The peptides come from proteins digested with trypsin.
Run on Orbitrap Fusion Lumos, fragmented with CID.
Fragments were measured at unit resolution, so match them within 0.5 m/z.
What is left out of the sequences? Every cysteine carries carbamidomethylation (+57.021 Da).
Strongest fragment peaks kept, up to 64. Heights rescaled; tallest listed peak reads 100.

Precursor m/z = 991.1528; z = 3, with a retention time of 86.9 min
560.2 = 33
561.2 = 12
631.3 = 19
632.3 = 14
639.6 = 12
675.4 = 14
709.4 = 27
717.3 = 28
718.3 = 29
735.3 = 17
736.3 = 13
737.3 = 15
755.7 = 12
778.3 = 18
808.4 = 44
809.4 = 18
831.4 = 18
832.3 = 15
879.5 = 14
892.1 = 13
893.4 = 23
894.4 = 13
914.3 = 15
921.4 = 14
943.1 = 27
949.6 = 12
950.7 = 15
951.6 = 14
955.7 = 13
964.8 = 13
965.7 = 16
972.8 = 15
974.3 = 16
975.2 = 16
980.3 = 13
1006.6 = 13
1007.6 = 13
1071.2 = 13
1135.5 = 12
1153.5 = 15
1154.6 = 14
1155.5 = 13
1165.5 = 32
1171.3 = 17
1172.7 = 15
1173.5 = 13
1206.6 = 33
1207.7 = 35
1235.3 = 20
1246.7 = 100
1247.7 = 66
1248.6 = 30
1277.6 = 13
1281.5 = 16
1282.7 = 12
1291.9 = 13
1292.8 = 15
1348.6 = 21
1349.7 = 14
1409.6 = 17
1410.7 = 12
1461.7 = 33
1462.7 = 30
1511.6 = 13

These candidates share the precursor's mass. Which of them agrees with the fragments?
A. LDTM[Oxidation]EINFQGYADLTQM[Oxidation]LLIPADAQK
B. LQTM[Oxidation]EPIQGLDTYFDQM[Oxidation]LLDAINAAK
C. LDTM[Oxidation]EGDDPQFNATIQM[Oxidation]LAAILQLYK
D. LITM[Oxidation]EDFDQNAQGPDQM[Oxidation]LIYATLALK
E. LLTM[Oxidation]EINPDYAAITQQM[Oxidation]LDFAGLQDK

E fits best. b and y ions that find a matching peak: 3 for A, 1 for B, 4 for C, 2 for D and 18 for E.

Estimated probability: 0.99
Peak assignments:
mz,ion
560.2,y5
561.2,y5 isotope
631.3,y6
717.3,b6
778.3,y7
831.4,b7
893.4,y8
894.4,y8 isotope
1006.6,y9
1071.2,y19++
1135.5,y10-H2O
1153.5,y10
1154.6,y10 isotope
1171.3,b20++
1206.6,b21++ or b10
1235.3,b22++
1277.6,b11
1281.5,y11
1282.7,y11 isotope
1291.9,b23++
1348.6,b12
1349.7,b12 isotope
1409.6,y12
1410.7,y12 isotope
1461.7,b13
1462.7,b13 isotope